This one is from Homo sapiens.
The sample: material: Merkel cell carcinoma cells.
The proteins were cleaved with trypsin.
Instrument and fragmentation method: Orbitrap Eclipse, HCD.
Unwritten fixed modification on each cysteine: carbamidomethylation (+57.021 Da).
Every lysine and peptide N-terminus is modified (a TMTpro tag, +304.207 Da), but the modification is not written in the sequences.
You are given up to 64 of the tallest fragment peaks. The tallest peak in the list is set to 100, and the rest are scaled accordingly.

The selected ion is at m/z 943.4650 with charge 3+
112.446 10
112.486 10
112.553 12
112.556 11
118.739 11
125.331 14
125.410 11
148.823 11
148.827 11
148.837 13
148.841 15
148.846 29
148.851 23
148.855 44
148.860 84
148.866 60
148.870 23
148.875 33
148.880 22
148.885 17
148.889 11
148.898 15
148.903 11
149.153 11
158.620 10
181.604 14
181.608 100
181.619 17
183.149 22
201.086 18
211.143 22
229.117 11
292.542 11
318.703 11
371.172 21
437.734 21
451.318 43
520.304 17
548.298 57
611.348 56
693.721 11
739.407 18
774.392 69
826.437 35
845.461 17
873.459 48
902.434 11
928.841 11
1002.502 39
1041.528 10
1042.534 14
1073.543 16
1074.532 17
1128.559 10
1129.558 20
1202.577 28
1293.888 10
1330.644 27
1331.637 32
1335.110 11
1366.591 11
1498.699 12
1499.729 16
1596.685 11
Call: NEPEVEAEQPLCSSQSQCK
Conf.: strong, 90%
Precursor mass error: +4.2 ppm
Bond coverage: 13 of 18
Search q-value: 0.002
Neutral mass: 2827.373 Da
Stretches of unproven order: N1-E2, P3-E4, P10-C12, S14-Q15
Fragment annotation:
371.172	int PLC
451.318	y1
520.304	a2
548.298	b2
611.348	y2
739.407	y3
774.392	b4
826.437	y4
845.461	a5
873.459	b5
1002.502	b6
1041.528	y6
1073.543	b7
1128.559	y7
1202.577	b8
1330.644	b9
1331.637	b9 M+1